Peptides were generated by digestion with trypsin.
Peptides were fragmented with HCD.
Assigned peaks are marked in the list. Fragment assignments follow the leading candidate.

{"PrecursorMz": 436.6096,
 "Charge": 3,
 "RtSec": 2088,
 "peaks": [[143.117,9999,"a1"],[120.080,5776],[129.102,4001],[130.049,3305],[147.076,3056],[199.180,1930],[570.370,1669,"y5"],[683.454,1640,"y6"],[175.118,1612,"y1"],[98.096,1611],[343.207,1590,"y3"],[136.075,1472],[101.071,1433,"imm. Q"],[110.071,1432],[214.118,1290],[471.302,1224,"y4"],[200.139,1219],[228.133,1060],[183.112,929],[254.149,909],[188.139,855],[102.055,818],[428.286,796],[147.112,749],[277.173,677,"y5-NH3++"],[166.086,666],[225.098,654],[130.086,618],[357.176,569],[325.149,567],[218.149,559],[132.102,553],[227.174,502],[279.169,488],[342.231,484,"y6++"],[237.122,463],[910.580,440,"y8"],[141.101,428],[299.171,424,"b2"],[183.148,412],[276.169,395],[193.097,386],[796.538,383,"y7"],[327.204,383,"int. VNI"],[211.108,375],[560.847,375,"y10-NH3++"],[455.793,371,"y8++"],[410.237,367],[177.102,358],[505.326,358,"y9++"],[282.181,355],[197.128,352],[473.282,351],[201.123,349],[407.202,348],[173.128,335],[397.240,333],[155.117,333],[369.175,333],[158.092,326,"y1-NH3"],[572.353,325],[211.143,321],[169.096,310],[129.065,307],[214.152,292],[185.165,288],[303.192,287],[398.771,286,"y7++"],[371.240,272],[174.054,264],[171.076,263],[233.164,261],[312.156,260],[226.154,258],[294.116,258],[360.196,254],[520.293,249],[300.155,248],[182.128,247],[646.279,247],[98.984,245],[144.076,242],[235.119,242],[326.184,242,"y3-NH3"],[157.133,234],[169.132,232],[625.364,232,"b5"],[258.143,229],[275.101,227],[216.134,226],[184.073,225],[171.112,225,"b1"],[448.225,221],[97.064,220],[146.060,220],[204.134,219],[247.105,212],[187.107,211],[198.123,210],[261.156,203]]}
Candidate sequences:
* [Carbamidomethyl]-LQVNILVKPAR | highly likely, 90%
Mods: carbamidomethylation on the N-terminus
Calculated mass: 1306.8085 Da
Precursor mass error: -1.2 ppm
Bond coverage: 9 of 10
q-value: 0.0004
Stretches of unproven order: P9-A10